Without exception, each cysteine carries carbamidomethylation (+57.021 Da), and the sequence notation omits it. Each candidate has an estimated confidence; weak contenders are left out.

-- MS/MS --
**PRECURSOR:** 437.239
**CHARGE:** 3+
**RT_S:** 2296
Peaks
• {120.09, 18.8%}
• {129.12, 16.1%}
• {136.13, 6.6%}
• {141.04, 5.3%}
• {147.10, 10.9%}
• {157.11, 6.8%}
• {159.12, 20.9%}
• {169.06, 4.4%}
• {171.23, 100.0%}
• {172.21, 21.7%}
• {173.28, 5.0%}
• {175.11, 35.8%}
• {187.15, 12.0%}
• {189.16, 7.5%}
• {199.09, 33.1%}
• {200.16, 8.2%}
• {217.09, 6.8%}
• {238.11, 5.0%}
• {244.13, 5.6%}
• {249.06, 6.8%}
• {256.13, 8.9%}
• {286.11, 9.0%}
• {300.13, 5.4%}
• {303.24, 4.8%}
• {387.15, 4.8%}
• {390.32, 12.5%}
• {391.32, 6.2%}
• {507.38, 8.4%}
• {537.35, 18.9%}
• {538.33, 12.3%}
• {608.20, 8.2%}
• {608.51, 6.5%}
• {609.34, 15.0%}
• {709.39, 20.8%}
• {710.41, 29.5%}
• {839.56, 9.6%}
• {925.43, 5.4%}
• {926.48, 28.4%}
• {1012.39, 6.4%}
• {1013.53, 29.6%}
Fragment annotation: 120.09 -> Imm-F, 157.11 -> y1-H2O, 171.23 -> a2, 175.11 -> y1, 199.09 -> b2, 286.11 -> y2-NH3, 303.24 -> y2, 387.15 -> b8²⁺, 390.32 -> y3, 537.35 -> y4, 608.20 -> y5, 709.39 -> y6, 925.43 -> y8, 1012.39 -> y9
Likeliest peptide: VVVSSETAFSKR - high, 99%
Calculated mass: 1308.7038 Da
Explained intensity: 49%
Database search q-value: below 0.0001
Source protein: Large ribosomal subunit protein eL22 (AB1Y20_017734, A0AB34JNE2)
Position in protein: 67-78
Taxon: Prymnesium parvum
Precursor neutral mass: 1308.695 Da

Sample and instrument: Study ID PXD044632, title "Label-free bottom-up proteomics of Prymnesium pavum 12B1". The sample was prepared from Prymnesium parvum. The sample: strain: 12B1; material: lyophilized cell pellet; extract: tryptic peptides (urea/SDS lysate). The protease here was trypsin. MS/MS on Orbitrap Fusion, fragmentation by HCD. Fragment masses are of low resolution, good to about 0.5 m/z.